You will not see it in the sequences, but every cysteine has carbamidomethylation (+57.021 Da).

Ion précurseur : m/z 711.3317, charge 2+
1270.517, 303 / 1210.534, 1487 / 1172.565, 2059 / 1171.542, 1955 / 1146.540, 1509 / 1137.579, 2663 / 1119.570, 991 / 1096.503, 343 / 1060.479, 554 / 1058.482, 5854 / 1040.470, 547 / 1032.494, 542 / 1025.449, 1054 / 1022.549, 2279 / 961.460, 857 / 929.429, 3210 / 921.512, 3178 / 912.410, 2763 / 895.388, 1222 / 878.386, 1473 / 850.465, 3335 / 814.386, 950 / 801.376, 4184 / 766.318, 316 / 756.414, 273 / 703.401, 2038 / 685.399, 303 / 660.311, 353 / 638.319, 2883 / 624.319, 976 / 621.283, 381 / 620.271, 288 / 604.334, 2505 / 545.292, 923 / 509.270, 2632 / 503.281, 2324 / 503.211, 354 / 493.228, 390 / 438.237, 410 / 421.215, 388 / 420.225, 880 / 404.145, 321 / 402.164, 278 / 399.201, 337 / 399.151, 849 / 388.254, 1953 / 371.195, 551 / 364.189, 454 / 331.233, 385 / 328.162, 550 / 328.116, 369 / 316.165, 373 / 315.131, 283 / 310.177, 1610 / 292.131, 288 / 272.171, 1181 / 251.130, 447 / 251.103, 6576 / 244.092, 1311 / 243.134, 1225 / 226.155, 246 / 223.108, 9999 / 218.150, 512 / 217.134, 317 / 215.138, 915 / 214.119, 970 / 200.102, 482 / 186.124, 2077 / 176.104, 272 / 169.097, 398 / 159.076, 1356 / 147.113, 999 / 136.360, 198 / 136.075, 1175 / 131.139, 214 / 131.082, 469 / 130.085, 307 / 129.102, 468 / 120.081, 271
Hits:
* SYLEQYEAQYK, 0.99
Modified residues: none | Calculated monoisotopic mass: 1420.6511 Da | Error: -1.6 ppm | Matched intensity: 51% | Cleavages seen: 9 of 10 | From protein: mRNA export factor GLE1 (LOC113505021, A0A7E5WRT8) | Location: 347-357 | Organism: Trichoplusia ni | Order taken from the database: S1-Y2
Peak assignments:
147.113: y1
310.177: y2
438.237: y3
509.270: y4
638.319: y5
801.376: y6
929.429: y7
1058.482: y8
1171.542: y9
251.103: b2
364.189: b3
493.228: b4
621.283: b5
129.102: y1-H2O
130.085: y1-NH3
420.225: y3-H2O
421.215: y3-NH3
912.410: y7-NH3
1040.470: y8-H2O
895.388: b7-H2O
223.108: a2
200.102: internal-AQ
215.138: internal-LE-CO
243.134: internal-LE
292.131: internal-QY
371.195: internal-LEQ
136.075: imm(Y)

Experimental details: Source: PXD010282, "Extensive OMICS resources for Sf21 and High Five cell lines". Species in the dataset: Spodoptera frugiperda and Trichoplusia ni. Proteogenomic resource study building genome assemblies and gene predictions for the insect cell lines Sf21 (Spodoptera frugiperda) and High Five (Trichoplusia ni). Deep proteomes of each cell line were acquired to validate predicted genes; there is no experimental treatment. Sample details: strain: High Five; material: cells; extract: tryptic peptides, high pH reversed-phase prefractionated; method: MaxQuant Andromeda peak list, HCD FTMS. Protease used: trypsin. These are deconvoluted peaks, so an ion of higher charge, the precursor included, can appear at its 1+ m/z.